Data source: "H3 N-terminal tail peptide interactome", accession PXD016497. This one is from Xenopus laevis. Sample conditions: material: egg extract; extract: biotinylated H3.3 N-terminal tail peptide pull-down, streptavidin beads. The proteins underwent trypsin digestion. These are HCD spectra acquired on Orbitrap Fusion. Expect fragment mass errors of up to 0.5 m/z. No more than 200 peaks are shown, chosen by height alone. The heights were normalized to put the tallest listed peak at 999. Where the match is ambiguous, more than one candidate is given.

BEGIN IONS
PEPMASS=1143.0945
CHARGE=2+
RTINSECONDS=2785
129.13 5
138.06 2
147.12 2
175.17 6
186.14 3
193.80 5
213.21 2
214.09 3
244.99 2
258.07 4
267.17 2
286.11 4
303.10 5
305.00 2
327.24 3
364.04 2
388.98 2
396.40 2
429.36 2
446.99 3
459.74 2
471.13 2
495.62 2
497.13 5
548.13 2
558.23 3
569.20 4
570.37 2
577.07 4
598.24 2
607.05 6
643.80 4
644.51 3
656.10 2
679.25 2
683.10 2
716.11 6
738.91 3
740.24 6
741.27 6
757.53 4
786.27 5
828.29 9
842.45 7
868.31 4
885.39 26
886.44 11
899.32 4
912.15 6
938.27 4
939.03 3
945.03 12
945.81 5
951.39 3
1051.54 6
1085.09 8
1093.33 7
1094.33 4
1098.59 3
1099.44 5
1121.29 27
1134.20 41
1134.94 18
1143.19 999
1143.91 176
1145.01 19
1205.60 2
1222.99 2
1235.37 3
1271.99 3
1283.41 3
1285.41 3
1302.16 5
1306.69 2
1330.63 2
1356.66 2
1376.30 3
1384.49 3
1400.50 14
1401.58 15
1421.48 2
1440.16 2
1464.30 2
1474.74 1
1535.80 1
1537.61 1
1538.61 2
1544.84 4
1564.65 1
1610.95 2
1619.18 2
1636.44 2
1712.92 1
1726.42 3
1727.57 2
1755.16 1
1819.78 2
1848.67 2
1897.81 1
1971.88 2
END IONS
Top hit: VNRNQESAVLSSDVATTPLQR (secure, 99%)
Mods: none; Monoisotopic mass: 2284.1771 Da; Intensity explained: 10%; Backbone bonds with an ion: 10 of 20; From protein: Eukaryotic translation initiation factor 4E nuclear import factor 1 S homeolog isoform X1 (eif4enif1.S, A0A8J1LRY4); Measured neutral mass: 2284.174 Da; Order taken from the database: V1-N2, R3-E6, L10-S12, A15-L19
Peaks accounted for: 175.17 = y1 | 303.10 = y2 | 786.27 = y7 | 885.39 = y8 | 644.51 = y12++ | 1544.84 = y15 | 214.09 = b2 | 828.29 = b7 | 899.32 = b8 | 1285.41 = b12 | 1400.50 = b13 | 286.11 = y2-NH3 | 868.31 = y8-NH3 | 1897.81 = y18-H2O | 186.14 = a2 | 1134.20 = parent-H2O++ | 1134.94 = parent-NH3++ | 886.44 = y8 M+1